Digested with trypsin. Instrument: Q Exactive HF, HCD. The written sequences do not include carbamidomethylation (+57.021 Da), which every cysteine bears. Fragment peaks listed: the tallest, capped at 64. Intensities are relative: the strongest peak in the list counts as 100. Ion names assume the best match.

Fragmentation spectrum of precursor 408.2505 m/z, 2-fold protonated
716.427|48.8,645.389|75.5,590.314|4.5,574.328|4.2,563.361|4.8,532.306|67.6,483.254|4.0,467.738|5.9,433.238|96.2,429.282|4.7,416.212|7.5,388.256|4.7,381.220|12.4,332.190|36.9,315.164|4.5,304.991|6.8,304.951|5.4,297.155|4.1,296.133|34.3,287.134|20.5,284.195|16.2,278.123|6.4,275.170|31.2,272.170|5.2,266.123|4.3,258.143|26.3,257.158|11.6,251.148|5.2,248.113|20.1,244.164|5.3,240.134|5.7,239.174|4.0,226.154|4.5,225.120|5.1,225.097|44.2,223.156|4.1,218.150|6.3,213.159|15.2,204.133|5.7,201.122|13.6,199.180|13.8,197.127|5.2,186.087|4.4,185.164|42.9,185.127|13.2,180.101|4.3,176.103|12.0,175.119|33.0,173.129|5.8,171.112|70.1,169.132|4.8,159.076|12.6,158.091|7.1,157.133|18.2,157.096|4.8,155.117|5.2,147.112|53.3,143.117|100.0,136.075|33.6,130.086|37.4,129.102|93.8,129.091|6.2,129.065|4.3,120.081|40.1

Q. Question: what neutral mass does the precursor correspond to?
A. 814.486 Da, found by subtracting 1.00728 from the m/z and multiplying the difference by 2.

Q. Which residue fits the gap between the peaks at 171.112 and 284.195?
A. A residue mass of 113.084, that of leucine or isoleucine (L/I), matches the observed gap of 113.083.

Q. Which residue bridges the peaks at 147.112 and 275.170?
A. With a residue mass of 128.059, glutamine (Q) matches the gap of 128.058.

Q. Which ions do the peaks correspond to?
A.
147.112 y1 +K
275.170 y2 +Q
332.190 y3 +G
433.238 y4 +T
532.306 y5 +V
645.389 y6 +L
716.427 y7 +A
171.112 b2 +VA
284.195 b3 +L
129.102 y1-H2O
130.086 y1-NH3
257.158 y2-H2O
258.143 y2-NH3
315.164 y3-NH3
416.212 y4-NH3
143.117 a2
157.133 int. AL-CO
158.091 int. GQ-CO
159.076 int. TG
173.129 int. VT-CO
185.127 int. AL
185.164 int. LV-CO
186.087 int. GQ
201.122 int. VT
213.159 int. LV
287.134 int. TGQ

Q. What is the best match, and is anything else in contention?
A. VALVTGQK
Chance of being right: 99%

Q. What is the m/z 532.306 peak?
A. m/z 532.306, ion y5, the last 5 residues (VTGQK), charge 1+.

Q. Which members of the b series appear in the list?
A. b2 and b3.

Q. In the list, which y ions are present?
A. y1, y2, y3, y4, y5, y6 and y7.

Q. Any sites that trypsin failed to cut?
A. Zero.